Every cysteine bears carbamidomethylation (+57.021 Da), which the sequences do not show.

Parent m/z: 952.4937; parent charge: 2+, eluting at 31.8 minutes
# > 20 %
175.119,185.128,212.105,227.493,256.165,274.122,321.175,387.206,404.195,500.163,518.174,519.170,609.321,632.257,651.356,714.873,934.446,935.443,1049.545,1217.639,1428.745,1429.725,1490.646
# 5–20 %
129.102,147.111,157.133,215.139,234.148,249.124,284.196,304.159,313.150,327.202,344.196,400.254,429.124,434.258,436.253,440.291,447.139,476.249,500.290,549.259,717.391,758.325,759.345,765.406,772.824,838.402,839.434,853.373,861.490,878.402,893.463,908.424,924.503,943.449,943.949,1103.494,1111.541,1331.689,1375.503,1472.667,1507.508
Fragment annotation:
m/z 175.119: y1
m/z 1217.639: y11
m/z 1428.745: y13
m/z 1049.545: y9
m/z 609.321: y11++
m/z 651.356: y5
m/z 714.873: y13++
m/z 1331.689: y12
m/z 249.124: b2
m/z 476.249: b4
m/z 344.196: b3-H2O
m/z 893.463: y7
m/z 765.406: y6
m/z 304.159: y2
m/z 838.402: b8-NH3
Candidate sequences: {"FTLNPNPAGVQNPHIER": "secure"}
Modifications: none
Precursor error: +1.5 ppm
Explained intensity: 35%
Cleavages seen: 10 of 16
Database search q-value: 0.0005
Protein's organism: Bos taurus

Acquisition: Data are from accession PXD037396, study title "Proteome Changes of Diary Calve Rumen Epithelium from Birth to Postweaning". Sample source (organism): Bos taurus. Sample details: strain: Holstein; material: rumen epithelium. The proteins underwent trypsin digestion. Spectra from Q Exactive HF, fragmentation method HCD.